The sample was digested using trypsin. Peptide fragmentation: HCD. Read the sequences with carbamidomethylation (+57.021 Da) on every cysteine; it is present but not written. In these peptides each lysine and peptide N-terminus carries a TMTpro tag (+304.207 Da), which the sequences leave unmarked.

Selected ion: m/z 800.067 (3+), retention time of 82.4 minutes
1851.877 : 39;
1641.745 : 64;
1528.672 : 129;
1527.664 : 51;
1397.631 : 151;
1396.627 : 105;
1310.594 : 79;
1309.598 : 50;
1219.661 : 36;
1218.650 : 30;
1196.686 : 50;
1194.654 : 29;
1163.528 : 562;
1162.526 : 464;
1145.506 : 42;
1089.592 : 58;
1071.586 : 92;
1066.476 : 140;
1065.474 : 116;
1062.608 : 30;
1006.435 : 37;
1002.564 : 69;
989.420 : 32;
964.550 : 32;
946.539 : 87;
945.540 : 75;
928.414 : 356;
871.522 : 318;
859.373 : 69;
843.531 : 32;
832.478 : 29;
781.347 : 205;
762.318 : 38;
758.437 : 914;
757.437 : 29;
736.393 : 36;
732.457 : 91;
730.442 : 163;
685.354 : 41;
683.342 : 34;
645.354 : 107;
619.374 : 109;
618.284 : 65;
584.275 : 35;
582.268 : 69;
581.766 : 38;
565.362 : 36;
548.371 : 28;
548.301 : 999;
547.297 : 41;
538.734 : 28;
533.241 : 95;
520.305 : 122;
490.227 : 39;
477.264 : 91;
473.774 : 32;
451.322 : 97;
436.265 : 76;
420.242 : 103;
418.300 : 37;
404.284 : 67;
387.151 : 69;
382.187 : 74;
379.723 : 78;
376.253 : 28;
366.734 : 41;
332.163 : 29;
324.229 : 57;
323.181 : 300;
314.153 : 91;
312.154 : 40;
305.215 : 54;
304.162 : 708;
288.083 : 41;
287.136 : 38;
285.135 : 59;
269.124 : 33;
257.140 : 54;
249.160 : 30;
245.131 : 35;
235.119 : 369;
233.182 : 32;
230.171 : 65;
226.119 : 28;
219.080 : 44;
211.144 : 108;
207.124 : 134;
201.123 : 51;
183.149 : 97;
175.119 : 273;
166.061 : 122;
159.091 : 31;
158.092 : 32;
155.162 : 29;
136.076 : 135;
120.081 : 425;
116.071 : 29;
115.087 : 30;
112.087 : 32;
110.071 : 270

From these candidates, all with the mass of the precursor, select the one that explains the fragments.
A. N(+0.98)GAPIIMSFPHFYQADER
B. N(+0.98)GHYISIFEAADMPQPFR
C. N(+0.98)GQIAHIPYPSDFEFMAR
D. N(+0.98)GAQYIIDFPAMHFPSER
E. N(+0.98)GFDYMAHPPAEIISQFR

A fits best.

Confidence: firm
Assigned peaks: 110.071 -> immonium H; 112.087 -> immonium R-NH3; 120.081 -> immonium F; 136.076 -> immonium Y; 158.092 -> y1-NH3; 175.119 -> y1; 183.149 -> int(PI-CO); 207.124 -> int(PH-CO); 211.144 -> int(PI); 219.080 -> int(MS); 226.119 -> int(GAP); 235.119 -> int(PH); 245.131 -> int(IM); 257.140 -> int(HF-CO); 285.135 -> int(HF); 287.136 -> y2-NH3; 304.162 -> y2; 305.215 -> intact tag; 314.153 -> int(IMS-H2O); 324.229 -> int(PII); 332.163 -> int(IMS); 382.187 -> int(FPH); 420.242 -> b1; 477.264 -> b2; 490.227 -> y4; 520.305 -> a3; 533.241 -> y8 2+; 548.301 -> b3; 581.766 -> y9 2+; 618.284 -> y5; 645.354 -> b4; 730.442 -> a5; 758.437 -> b5; 781.347 -> y6; 843.531 -> a6; 871.522 -> b6; 928.414 -> y7; 1002.564 -> b7; 1065.474 -> y8; 1066.476 -> y8 isotope; 1071.586 -> b8-H2O; 1089.592 -> b8; 1145.506 -> y9-NH3; 1162.526 -> y9; 1163.528 -> y9 isotope; 1218.650 -> b9-H2O; 1219.661 -> b9-H2O isotope; 1309.598 -> y10; 1310.594 -> y10 isotope; 1396.627 -> y11; 1397.631 -> y11 isotope; 1527.664 -> y12